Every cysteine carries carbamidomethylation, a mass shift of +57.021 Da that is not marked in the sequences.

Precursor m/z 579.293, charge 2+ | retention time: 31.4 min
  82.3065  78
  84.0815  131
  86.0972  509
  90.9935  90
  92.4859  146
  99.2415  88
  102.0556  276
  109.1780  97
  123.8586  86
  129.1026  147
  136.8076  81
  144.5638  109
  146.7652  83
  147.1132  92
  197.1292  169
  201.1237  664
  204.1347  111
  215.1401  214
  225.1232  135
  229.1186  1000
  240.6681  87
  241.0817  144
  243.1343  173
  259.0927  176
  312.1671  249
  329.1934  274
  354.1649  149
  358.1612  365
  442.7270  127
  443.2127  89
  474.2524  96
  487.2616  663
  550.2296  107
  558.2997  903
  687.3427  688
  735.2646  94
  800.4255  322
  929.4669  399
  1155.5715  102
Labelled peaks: 329.1934 is y(3) +PGR | 487.2616 is y(5) +GT | 558.2997 is y(6) +A | 687.3427 is y(7) +E | 800.4255 is y(8) +L | 929.4669 is y(9) +E | 229.1186 is b(2) +VE | 358.1612 is b(3) +E | 312.1671 is y(3)-NH3 | 201.1237 is a(2) | 215.1401 is internal EL-CO | 225.1232 is internal EL-H2O | 241.0817 is internal EE-H2O | 243.1343 is internal EL | 259.0927 is internal EE | 443.2127 is internal ELEA | 86.0972 is imm L/I | 102.0556 is imm E
Top hit: VEELEAGTPGR
Match confidence: 99%
Explained intensity: 76%; Measured neutral mass: 1156.571 Da; Residues whose order the peaks leave open: V1-E2, G7-T8, P9-R11

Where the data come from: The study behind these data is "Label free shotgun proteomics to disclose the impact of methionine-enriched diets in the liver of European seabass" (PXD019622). Biological source: Dicentrarchus labrax. Experimental condition: material: liver; time: 85 days of feeding. Proteolysis: trypsin. Measured on Q Exactive.